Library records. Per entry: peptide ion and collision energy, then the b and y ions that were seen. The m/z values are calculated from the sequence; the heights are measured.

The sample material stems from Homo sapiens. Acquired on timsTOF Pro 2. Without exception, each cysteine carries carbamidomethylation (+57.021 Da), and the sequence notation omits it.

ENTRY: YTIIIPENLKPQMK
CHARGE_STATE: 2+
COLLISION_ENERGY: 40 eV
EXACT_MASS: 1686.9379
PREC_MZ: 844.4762
- 265.118=32 [b2]
- 378.202=45 [b3]
- 491.286=100 [b4]
- 503.265=41 [y4]
- 604.370=87 [b5]
- 631.360=33 [y5]
- 701.423=37 [b6]
- 744.444=40 [y6]
- 858.487=28 [y7]
- 987.529=28 [y8]
- 1057.593=6 [b9]
- 1084.582=84 [y9]
- 1185.688=7 [b10]
- 1197.666=28 [y10]
- 1310.750=27 [y11]
- 1410.799=20 [b12]
- 1423.834=8 [y12]

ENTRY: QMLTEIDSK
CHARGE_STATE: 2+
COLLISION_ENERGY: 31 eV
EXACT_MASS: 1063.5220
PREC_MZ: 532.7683
- 234.145=38 [y2]
- 260.106=48 [b2]
- 349.172=80 [y3]
- 462.256=100 [y4]
- 591.298=77 [y5]
- 692.346=37 [y6]
- 805.430=98 [y7]
- 831.392=15 [b7]
- 936.471=57 [y8]

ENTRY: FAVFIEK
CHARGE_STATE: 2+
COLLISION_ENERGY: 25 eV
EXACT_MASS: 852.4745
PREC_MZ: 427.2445
- 219.113=9 [b2]
- 276.155=23 [y2]
- 318.181=15 [b3]
- 389.239=15 [y3]
- 465.250=2 [b4]
- 536.308=62 [y4]
- 578.334=4 [b5]
- 635.376=100 [y5]
- 706.413=81 [y6]
- 707.376=5 [b6]

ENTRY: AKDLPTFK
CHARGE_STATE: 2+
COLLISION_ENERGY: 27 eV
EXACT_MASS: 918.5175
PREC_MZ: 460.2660
- 200.139=18 [b2]
- 294.181=11 [y2]
- 315.166=8 [b3]
- 395.229=6 [y3]
- 428.250=14 [b4]
- 492.282=64 [y4]
- 525.303=5 [b5]
- 605.366=22 [y5]
- 626.351=4 [b6]
- 720.393=100 [y6]
- 773.419=9 [b7]
- 848.488=11 [y7]

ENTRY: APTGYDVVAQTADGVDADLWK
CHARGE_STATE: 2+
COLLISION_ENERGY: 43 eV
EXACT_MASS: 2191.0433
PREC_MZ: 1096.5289
- 490.230=63 [b5]
- 561.303=75 [y4]
- 605.257=97 [b6]
- 632.340=34 [y5]
- 704.325=70 [b7]
- 747.367=31 [y6]
- 803.393=54 [b8]
- 903.457=69 [y8]
- 1002.489=49 [b10]
- 1018.484=100 [y9]
- 1089.521=70 [y10]
- 1103.537=34 [b11]
- 1190.569=55 [y11]
- 1289.601=28 [b13]
- 1318.627=14 [y12]
- 1389.664=65 [y13]
- 1488.733=32 [y14]